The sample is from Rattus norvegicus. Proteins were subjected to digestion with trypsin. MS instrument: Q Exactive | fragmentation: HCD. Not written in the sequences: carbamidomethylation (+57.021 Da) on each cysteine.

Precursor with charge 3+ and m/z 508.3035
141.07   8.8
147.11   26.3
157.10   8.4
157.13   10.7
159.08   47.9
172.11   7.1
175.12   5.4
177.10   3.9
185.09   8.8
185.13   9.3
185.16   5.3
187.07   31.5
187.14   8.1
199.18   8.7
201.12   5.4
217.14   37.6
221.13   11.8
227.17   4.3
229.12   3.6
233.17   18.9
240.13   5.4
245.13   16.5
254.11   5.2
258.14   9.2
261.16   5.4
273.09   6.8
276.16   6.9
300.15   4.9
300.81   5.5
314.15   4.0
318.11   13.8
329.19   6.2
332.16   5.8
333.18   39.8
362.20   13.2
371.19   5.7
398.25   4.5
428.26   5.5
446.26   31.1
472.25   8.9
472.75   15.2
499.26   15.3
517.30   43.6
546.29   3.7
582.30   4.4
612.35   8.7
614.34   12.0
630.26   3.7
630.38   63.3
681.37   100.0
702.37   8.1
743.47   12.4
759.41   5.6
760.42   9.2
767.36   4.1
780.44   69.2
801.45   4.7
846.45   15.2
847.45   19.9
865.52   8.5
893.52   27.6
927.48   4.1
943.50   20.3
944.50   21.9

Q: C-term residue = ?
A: Lysine (K).

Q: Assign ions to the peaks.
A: y1 147.11 | int LA-CO 157.13 | int LA 185.13 | int IL-CO 199.18 | int IL 227.17 | y2-H2O 258.14 | y2 276.16 | int IGE 300.15 | y3 333.18 | int AIGE 371.19 | b4 398.25 | y4 446.26 | y5 517.30 | y6 630.38 | b7 681.37 | y7 743.47 | b8 780.44 | b9 893.52

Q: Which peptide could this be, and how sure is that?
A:
1) AGLRPADVILAIGEK	99%
Looks chimeric with: DAMLFPSFIHSQK (3+, m/z 507.59): b2 187.07 | b3 318.11 | y3 362.20 | y4 499.26 | y5 612.35 | y6 759.41 | y7 846.45 | y8 943.50